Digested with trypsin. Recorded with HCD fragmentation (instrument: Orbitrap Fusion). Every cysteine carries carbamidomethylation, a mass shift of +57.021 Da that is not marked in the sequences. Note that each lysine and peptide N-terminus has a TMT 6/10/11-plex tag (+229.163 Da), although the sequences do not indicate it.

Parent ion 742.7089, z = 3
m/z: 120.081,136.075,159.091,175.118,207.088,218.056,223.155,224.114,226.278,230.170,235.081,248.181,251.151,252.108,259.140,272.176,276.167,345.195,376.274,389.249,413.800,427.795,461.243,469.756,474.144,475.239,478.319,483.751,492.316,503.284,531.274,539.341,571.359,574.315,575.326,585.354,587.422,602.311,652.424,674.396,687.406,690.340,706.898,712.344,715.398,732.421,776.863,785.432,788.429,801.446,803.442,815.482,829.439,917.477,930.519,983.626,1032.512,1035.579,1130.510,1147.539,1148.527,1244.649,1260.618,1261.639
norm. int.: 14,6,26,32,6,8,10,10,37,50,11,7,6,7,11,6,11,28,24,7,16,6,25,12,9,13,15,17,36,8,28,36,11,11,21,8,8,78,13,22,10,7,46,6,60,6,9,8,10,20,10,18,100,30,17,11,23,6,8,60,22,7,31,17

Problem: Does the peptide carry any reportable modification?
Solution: No, none to report.

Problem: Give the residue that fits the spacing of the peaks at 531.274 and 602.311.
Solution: With a residue mass of 71.037, alanine (A) matches the gap of 71.037.

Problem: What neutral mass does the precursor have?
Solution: 2225.105 Da; that is (m/z − 1.00728) times 3.

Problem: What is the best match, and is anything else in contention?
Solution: DWALNHLDDNEVWITR
ID confidence: 0.99

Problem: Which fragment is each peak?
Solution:
159.09	Imm-W
175.12	y1
223.16	int(HL-CO)
224.11	int(NH-CO)
230.17	cleaved tag
251.15	int(HL)
252.11	int(NH)
259.14	y2-NH3
276.17	y2
345.20	b1
389.25	y3
474.14	int(DDNE)
475.24	b6-NH3++
483.75	b6++
503.28	a2
531.27	b2
574.32	a3
575.33	y4
602.31	b3
674.40	y5
690.34	y11-H2O++
712.34	b10++
715.40	b4
776.86	b11++
785.43	y6-H2O
801.45	a5
803.44	y6
829.44	b5
917.48	y7
1032.51	y8
1130.51	y9-NH3
1147.54	y9
1260.62	y10

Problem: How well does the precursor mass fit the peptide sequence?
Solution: That is an error of -0.9 ppm, since the calculated m/z is 742.7096.